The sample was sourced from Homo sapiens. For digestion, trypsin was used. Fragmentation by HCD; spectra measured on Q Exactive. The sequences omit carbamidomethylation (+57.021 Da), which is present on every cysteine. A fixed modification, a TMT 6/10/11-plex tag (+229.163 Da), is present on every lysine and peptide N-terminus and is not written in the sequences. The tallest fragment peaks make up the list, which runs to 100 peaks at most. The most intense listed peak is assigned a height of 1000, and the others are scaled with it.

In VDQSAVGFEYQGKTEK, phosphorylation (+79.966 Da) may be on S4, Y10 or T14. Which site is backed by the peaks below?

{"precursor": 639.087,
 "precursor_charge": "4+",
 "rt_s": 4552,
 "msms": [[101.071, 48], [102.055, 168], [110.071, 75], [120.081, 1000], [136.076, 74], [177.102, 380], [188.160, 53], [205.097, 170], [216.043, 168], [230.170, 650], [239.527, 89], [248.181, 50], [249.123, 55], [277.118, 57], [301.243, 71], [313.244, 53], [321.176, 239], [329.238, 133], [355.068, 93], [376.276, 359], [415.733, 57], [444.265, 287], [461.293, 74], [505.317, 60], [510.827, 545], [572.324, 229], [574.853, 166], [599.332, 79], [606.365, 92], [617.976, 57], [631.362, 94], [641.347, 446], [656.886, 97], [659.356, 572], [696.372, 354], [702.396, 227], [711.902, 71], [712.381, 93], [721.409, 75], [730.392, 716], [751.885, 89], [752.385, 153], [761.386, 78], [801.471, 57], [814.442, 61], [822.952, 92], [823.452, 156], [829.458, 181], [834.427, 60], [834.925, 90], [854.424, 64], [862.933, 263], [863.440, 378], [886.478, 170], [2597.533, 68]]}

y(5)(2+) at 510.827, y(6)(2+) at 574.853 and y(3) at 606.365 will fit Y10 but will not fit T14. The fragment evidence, b(4) at 659.356, y(7)(2+) at 696.372 and b(5) at 730.392, agrees with Y10 but not with S4. The peptide is VDQSAVGFEY[Phospho]QGKTEK, with the modification on Y10.

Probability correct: 99%
Annotated peaks: 101.071 [immonium Q], 102.055 [immonium E], 120.081 [immonium F], 136.076 [immonium Y], 177.102 [int(GF-CO)], 205.097 [int(GF)], 216.043 [immonium Y(ph)], 230.170 [cleaved tag], 249.123 [int(FE-CO)], 277.118 [int(FE)], 301.243 [a(1)], 329.238 [b(1)], 376.276 [y(1)], 444.265 [b(2)], 505.317 [y(2)], 510.827 [y(5)(2+)], 572.324 [b(3)], 574.853 [y(6)(2+)], 606.365 [y(3)], 631.362 [a(4)], 641.347 [b(4)-H2O], 659.356 [b(4)], 696.372 [y(7)(2+)], 702.396 [a(5)], 712.381 [b(5)-H2O], 730.392 [b(5)], 751.885 [y(8)-H2O(2+)], 752.385 [y(8)-NH3(2+)], 801.471 [a(6)], 829.458 [b(6)], 834.427 [y(9)(2+)], 834.925 [y(9)(2+) 13C], 854.424 [y(10)-NH3(2+)], 862.933 [y(10)(2+)], 863.440 [y(10)(2+) 13C], 886.478 [b(7)]